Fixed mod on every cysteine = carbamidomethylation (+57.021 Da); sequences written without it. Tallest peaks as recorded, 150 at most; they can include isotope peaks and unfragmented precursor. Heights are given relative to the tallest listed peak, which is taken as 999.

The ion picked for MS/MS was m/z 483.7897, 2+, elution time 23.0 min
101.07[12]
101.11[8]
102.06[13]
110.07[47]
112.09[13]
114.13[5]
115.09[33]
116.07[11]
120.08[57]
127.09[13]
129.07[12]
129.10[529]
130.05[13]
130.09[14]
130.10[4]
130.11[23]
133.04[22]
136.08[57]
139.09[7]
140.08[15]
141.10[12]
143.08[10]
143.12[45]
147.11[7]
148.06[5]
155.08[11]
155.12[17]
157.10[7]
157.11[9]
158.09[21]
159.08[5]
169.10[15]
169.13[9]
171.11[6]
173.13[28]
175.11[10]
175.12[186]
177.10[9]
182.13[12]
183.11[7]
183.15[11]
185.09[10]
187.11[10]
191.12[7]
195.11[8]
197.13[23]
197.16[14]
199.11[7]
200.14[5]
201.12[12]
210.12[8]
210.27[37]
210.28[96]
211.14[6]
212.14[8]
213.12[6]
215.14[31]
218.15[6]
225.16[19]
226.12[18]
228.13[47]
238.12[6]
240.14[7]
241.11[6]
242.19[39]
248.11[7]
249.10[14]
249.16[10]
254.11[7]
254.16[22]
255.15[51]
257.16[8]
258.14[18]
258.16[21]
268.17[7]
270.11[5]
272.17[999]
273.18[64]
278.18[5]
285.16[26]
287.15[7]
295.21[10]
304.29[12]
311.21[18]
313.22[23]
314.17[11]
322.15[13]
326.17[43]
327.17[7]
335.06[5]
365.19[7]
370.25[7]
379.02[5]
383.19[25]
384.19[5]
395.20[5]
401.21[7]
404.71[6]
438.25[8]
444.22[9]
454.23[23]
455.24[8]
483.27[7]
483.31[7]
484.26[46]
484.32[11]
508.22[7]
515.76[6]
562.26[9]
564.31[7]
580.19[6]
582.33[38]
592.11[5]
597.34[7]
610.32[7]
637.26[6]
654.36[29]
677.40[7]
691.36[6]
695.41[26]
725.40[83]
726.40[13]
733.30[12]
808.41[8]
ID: LKAGPLDPR (confidence 0.90)
Calculated monoisotopic mass: 965.5658 Da; Cleavages seen: 5 of 8; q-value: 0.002; Specificity: one end was not made by the enzyme; Order taken from the database: L1-K2, P5-D7
Fragment matches: 101.07: int. AG-CO, 101.11: imm. K, 112.09: imm. R-NH3, 127.09: int. GP-CO, 129.07: int. AG, 155.08: int. GP, 157.11: y1-H2O, 158.09: y1-NH3, 175.12: y1, 183.15: int. PL-CO, 200.14: int. KA, 211.14: int. PL, 225.16: b2-NH3, 226.12: int. AGP, 242.19: b2, 254.16: y2-H2O, 255.15: y2-NH3, 257.16: int. KAG, 268.17: int. GPL, 272.17: y2, 273.18: y2 isotope, 295.21: b3-H2O, 313.22: b3, 326.17: int. PLD, 327.17: int. PLD isotope, 370.25: b4, 383.19: int. GPLD, 384.19: int. GPLD isotope, 597.34: y5, 654.36: y6, 677.40: b7-H2O, 695.41: b7, 725.40: y7, 726.40: y7 isotope

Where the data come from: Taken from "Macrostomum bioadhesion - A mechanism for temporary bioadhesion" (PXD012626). This one is from Macrostomum lignano. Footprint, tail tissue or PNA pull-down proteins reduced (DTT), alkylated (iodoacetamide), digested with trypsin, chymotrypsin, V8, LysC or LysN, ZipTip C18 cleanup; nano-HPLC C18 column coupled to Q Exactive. Sample details: strain: DV1. The digestion used trypsin. Measured on Q Exactive (HCD).